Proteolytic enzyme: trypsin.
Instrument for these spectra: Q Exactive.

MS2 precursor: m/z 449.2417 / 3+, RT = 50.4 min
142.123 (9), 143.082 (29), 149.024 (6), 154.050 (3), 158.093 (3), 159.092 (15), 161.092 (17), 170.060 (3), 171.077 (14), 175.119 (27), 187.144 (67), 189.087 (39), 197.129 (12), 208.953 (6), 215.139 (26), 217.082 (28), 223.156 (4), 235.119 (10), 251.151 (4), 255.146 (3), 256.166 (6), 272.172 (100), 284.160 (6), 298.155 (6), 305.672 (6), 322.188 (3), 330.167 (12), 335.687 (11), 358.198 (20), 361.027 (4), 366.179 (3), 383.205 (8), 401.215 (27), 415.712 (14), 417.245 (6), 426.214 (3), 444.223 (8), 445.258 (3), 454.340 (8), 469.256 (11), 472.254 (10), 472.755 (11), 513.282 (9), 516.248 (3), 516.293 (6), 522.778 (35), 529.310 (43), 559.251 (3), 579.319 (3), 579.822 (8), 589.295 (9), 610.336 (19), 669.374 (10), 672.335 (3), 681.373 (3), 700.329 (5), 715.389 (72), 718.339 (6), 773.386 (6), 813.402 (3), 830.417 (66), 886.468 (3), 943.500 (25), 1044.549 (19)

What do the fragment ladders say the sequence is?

At charge 3+, a precursor m/z of 449.2417 gives a neutral mass of 1344.703 Da.

The y-ion series, read from the C-terminus, with a start of 19.018 (water plus a proton):
y1 175.119: +156.101 = R
y2 272.172: +97.053 = P
y3 401.215: +129.043 = E
y4 529.310: +128.095 = K
y5 715.389: +186.079 = W
y6 830.417: +115.028 = D
y7 943.500: +113.083 = L/I
y8 1044.549: +101.049 = T
Delta (MH+ - last y): 301.16 = a gap, left open

Partial sequence: {301.16}TLDWKEPR. Any L could be I.

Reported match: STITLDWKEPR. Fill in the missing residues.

301.16 Da is STI, whose residues add up to 301.164.
Its calculated mass is 1344.704 Da, and the precursor gives 1344.703.

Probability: 0.99
What each peak is: 158.093 -> y1-17, 159.092 -> imm W, 161.092 -> a2, 171.077 -> b2-18, 175.119 -> y1, 187.144 -> int TI-28, 189.087 -> b2, 197.129 -> int TI-18, 215.139 -> int TI, 255.146 -> y2-17, 272.172 -> y2, 284.160 -> b3-18, 330.167 -> int TLD, 358.198 -> y5^2, 383.205 -> y3-18, 401.215 -> y3, 415.712 -> y6^2, 426.214 -> int WKE-18, 444.223 -> int WKE, 472.254 -> y7^2, 472.755 -> y7^2 13C, 516.248 -> int TLDW, 522.778 -> y8^2, 529.310 -> y4, 559.251 -> int DWKE, 579.319 -> y9^2, 715.389 -> y5, 830.417 -> y6, 943.500 -> y7, 1044.549 -> y8